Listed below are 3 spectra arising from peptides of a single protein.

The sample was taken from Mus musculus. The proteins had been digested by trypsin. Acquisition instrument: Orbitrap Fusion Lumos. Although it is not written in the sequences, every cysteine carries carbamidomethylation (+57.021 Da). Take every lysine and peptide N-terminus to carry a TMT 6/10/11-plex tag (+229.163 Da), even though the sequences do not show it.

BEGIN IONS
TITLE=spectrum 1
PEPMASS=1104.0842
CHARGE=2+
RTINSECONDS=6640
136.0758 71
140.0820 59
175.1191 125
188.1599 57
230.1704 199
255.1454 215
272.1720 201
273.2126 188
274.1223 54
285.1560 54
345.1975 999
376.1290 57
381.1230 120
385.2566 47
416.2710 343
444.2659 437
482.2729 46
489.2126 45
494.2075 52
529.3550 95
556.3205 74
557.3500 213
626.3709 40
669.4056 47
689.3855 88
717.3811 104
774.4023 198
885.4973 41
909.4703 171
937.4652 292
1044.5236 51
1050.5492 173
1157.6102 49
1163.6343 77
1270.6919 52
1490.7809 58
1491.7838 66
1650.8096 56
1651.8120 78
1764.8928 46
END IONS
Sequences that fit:
#1 DVLCGYLLCTNIGNIPR 99%
What each peak is: b1 = 345.1975 | b2 = 444.2659 | a2 = 416.2710 | b6 = 937.4652 | y2-NH3 = 255.1454 | b3 = 557.3500 | y2 = 272.1720 | intact tag = 230.1704 | b5 = 774.4023 | b7 = 1050.5492 | a6 = 909.4703 | y1 = 175.1191 | int(CGY) = 381.1230 | b4 = 717.3811 | a3 = 529.3550 | a4 = 689.3855 | y14 isotope = 1651.8120 | b8 = 1163.6343 | y5 = 556.3205 | imm(Y) = 136.0758 | y13 isotope = 1491.7838 | y13 = 1490.7809 | int(CTN) = 376.1290 | y14 = 1650.8096 | int(LC) = 274.1223 | int(NIG) = 285.1560 | y11 = 1270.6919 | int(LCGY) = 494.2075 | y9 = 1044.5236 | y10 = 1157.6102 | y3 = 385.2566 | y6 = 669.4056 | y4-NH3 = 482.2729 | int(LCTN) = 489.2126

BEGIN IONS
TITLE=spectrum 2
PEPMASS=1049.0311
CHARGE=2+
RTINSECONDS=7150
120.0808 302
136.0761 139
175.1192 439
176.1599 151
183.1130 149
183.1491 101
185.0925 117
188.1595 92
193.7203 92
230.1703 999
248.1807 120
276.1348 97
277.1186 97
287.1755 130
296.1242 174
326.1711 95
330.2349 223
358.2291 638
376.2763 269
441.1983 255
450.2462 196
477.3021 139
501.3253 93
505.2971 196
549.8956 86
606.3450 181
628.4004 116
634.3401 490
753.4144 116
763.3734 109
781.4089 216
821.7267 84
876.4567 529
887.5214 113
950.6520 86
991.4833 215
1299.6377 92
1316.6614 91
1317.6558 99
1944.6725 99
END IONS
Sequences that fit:
#1 QFEFPLDDLPSEFQR 99%
What each peak is: intact tag = 230.1703 | b1 = 358.2291 | y7 = 876.4567 | b3 = 634.3401 | y1 = 175.1192 | imm(F) = 120.0808 | int(PLDD) = 441.1983 | a1 = 330.2349 | b4 = 781.4089 | y8 = 991.4833 | b2 = 505.2971 | y3 = 450.2462 | a3 = 606.3450 | a2 = 477.3021 | int(PS) = 185.0925 | a4 = 753.4144 | y6 = 763.3734 | b9-NH3 = 1317.6558 | int(FQ) = 276.1348 | int(FE) = 277.1186 | int(PLD) = 326.1711

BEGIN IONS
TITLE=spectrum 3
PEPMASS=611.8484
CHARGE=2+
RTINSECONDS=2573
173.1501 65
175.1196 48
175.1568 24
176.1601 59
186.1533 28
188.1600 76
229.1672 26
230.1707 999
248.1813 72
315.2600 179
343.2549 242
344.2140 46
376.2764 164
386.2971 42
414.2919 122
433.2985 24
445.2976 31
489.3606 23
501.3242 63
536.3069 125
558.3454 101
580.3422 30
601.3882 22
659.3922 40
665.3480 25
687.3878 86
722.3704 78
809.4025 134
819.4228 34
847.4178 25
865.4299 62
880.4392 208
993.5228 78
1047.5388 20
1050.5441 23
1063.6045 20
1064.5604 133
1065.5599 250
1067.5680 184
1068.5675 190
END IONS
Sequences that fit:
#1 LASGECK 99%
What each peak is: intact tag = 230.1707 | b1 = 343.2549 | y6 = 880.4392 | a1 = 315.2600 | y1 = 376.2764 | y5 = 809.4025 | y2 = 536.3069 | b2 = 414.2919 | b4 = 558.3454 | b5 = 687.3878 | y4 = 722.3704 | b3 = 501.3242 | a2 = 386.2971 | a5 = 659.3922 | a6 = 819.4228 | b6 = 847.4178 | y3 = 665.3480

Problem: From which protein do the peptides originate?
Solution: Disintegrin and metalloproteinase domain-containing protein 22 (Adam22, Q9R1V6).

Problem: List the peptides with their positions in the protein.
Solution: QFEFPLDDLPSEFQR (190-204), LASGECK (385-391), DVLCGYLLCTNIGNIPR (595-611).

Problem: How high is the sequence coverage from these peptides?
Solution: The protein has 904 residues and they cover 39 of them (4%).